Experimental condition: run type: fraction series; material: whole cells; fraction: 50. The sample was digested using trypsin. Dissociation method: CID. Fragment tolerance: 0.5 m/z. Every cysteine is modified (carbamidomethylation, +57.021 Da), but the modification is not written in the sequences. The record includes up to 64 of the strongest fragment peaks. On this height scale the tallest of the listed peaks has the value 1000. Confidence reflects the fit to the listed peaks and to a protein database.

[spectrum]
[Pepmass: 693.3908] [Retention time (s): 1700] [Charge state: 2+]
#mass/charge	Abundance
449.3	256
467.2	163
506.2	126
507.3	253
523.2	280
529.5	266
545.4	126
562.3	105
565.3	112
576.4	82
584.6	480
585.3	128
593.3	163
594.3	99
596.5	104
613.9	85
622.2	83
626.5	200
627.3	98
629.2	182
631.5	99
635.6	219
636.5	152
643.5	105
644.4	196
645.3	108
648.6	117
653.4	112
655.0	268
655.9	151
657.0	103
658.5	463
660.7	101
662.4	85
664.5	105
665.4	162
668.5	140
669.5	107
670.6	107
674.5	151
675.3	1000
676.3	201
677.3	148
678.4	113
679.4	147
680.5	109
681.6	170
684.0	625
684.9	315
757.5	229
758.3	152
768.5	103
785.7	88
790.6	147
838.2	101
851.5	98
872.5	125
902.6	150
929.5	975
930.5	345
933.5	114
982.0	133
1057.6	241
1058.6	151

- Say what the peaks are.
  545.4 y4
658.5 y5
757.5 y6
872.5 y7
929.5 y8
1057.6 y9
529.5 y9++
684.0 p-H2O++
930.5 y8 isotope
1058.6 y9 isotope

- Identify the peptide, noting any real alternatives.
  * SLQKGDVIQLER (confidence 0.99)

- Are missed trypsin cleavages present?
  1 missed, following K4.

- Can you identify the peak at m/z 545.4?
  mz=545.4; ion=y4; description=the last 4 residues (QLER), charge 1+

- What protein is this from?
  glutamate--tRNA ligase (CHLRE_11g467547v5, A8JF35), residues 708 to 719.

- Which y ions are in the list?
  y4, y5, y6, y7, y8 and y9.